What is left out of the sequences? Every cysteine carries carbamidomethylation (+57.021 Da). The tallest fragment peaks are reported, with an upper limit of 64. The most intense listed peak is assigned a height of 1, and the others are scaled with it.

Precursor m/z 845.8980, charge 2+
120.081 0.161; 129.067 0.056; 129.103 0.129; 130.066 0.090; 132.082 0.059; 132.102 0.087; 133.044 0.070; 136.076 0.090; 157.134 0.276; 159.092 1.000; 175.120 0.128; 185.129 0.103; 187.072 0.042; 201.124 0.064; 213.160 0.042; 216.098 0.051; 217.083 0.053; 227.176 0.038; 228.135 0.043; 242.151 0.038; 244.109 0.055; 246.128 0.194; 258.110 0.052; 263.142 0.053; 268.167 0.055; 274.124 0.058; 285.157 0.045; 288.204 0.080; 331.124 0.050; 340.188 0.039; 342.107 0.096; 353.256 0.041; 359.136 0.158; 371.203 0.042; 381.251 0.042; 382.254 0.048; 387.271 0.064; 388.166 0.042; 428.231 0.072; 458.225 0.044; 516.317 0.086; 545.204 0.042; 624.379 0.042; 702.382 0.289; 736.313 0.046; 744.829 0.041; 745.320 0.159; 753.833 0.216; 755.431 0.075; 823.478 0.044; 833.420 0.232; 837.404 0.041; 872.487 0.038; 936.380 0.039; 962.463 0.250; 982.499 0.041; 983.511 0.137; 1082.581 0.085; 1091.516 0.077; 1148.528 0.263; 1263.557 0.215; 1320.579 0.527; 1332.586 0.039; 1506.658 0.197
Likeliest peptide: AIWGDGEEMGEEVLR
Estimated confidence: confident, 99%
Bond coverage: 12 of 14; Organism: Nematostella vectensis; Stretches of unproven order: A1-I2, G10-E11
Fragment ions:
175.120  y1
288.204  y2
387.271  y3
516.317  y4
702.382  y6
833.420  y7
962.463  y8
1091.516  y9
1148.528  y10
1263.557  y11
1320.579  y12
1506.658  y13
753.833  y13²⁺
185.129  b2
428.231  b4
744.829  y13-H2O²⁺
745.320  y13-NH3²⁺
157.134  a2
187.072  int. GE
213.160  int. VL
244.109  int. WG
359.136  int. WGD
159.092  imm(W)

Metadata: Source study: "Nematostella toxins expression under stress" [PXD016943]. Taxon: Nematostella vectensis. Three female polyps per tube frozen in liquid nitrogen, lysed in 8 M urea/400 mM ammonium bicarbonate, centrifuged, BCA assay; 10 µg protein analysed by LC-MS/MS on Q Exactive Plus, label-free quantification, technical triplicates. Sample details: material: whole polyps (3 females pooled); strain: North Carolina population; treatment: control (20 °C, normal conditions). For digestion, trypsin was used. Fragmentation by HCD.